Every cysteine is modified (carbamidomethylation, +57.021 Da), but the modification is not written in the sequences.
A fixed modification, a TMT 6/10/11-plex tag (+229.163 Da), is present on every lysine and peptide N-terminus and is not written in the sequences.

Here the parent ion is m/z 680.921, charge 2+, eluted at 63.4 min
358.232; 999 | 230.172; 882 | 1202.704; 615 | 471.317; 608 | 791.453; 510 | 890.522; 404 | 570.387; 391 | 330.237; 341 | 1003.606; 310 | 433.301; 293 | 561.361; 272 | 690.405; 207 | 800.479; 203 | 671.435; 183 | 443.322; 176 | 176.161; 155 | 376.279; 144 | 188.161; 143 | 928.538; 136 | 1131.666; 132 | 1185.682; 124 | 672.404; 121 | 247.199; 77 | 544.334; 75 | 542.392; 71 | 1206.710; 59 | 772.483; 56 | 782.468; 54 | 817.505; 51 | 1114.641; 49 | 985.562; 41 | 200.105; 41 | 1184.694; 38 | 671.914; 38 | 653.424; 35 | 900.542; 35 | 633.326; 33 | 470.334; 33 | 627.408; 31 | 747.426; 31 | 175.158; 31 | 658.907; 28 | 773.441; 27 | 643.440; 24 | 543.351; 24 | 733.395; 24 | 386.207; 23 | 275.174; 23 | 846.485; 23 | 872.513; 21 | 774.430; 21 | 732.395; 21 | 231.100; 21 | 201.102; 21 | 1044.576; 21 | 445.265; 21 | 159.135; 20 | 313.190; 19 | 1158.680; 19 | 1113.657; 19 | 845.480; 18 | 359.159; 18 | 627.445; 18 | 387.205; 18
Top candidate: QIVTEQGK (prob. 99%)
Mods: only the fixed ones | Calculated monoisotopic mass: 1359.8128 Da | Bonds covered: 7 of 7 | Source protein: YlqD protein (Dhaf_0734, B8FW12) | Species: Desulfitobacterium hafniense
Matched peaks:
230.172 → whole tag
231.100 → internal TE
330.237 → a1
358.232 → b1
359.159 → internal TEQ
376.279 → y1
433.301 → y2
443.322 → a2
471.317 → b2
542.392 → a3
543.351 → y3-H2O
544.334 → y3-NH3
561.361 → y3
570.387 → b3
643.440 → a4
653.424 → b4-H2O
671.435 → b4
671.914 → precursor-H2O++
672.404 → precursor-NH3++
690.405 → y4
772.483 → a5
773.441 → y5-H2O
774.430 → y5-NH3
782.468 → b5-H2O
791.453 → y5
800.479 → b5
872.513 → y6-H2O
890.522 → y6
900.542 → a6
928.538 → b6
985.562 → b7
1003.606 → y7

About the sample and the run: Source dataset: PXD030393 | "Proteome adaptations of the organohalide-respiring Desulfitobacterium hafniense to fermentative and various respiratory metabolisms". The analysed material came from Desulfitobacterium hafniense DCB-2. The sample: strain: DCB-2; material: cells; extract: OFF-Gel peptide fraction; fraction: 05. The digestion used trypsin. Spectra were acquired by HCD fragmentation; the instrument was Orbitrap Fusion Lumos.